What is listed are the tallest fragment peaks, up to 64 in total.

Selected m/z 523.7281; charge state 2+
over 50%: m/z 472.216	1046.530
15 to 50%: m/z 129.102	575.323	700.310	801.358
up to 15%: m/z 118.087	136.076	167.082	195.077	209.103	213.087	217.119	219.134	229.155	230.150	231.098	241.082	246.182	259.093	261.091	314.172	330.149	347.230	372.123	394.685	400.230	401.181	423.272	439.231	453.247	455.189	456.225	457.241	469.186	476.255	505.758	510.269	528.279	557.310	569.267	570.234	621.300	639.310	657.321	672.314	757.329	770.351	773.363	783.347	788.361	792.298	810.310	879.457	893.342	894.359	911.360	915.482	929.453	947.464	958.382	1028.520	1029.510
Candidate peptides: {"EEMEAHTTV": "90%"}
Chemical formula: C42H67N11O18S | Backbone bonds with an ion: 6 of 8 | Protein's organism: Homo sapiens | Precursor neutral mass: 1045.442 Da | Stretches of unproven order: H6-T7
Fragment ions: {"y1": 118.087, "y2": 219.134, "a2": 231.098, "b2-H2O": 241.082, "b2": 259.093, "b3-H2O": 372.123, "y7++": 394.685, "y4-H2O": 439.231, "y4": 457.241, "y5-H2O": 510.269, "y5": 528.279, "y6-H2O": 639.310, "y6": 657.321, "y7-H2O": 770.351, "y7": 788.361, "b7-H2O": 810.310, "b8-H2O": 911.360}
Likely also present: READPMTKV (2+, m/z 523.77): y2 246.182, y3 347.230, b4 472.216, b5 569.267, y5 575.323, b6 700.310, b7 801.358, b8 929.453

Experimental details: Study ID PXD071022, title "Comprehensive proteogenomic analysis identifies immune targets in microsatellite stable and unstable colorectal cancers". Species: Homo sapiens. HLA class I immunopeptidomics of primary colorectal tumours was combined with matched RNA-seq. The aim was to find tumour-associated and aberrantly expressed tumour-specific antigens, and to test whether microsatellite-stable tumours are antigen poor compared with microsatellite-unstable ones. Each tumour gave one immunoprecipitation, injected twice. Undigested sample; no protease applied. For these measurements the instrument was Orbitrap Ascend.